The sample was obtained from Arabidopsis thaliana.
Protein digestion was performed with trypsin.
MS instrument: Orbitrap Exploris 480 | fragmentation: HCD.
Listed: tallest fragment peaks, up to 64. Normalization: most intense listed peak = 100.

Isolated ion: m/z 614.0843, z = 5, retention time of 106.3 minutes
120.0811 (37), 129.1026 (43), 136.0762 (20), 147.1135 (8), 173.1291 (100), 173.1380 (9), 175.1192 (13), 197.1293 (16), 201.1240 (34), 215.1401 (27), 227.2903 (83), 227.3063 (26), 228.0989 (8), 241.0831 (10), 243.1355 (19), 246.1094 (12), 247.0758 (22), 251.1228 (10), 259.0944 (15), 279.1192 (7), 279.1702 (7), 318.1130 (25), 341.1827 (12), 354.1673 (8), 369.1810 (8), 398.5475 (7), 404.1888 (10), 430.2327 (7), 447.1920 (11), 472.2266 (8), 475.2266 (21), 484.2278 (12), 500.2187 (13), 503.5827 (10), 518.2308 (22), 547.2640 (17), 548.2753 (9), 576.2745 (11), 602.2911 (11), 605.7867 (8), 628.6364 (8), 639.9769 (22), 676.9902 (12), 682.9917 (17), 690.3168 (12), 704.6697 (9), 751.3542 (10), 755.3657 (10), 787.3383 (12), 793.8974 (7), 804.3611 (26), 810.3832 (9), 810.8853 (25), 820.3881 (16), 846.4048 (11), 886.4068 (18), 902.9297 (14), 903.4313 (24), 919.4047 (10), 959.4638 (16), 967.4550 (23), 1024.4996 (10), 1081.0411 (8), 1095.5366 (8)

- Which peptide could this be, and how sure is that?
  SLMDAMEELELNAHNAAMKPDHAHMFL, probability 99%

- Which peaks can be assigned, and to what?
  173.13: a2, 120.08: Imm-F, 201.12: b2, 318.11: int(MDA), 903.43: y16^2 iso1, 967.46: y8, 639.98: y17^3, 518.23: b5, 475.23: y8-H2O^2, 886.41: b24^3, 547.26: y4, 682.99: y18^3, 959.46: y17^2, 902.93: y16^2, 500.22: b5-H2O, 341.18: int(KPD), 484.23: y8^2, 447.19: b4, 602.29: y16^3, 755.37: y6, 810.38: y14^2, 548.28: y9^2, 472.23: int(MKPD), 1095.54: y9, 279.17: y2

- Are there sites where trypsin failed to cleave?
  No site was missed.

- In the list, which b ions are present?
  b2, b4, b5 and b24.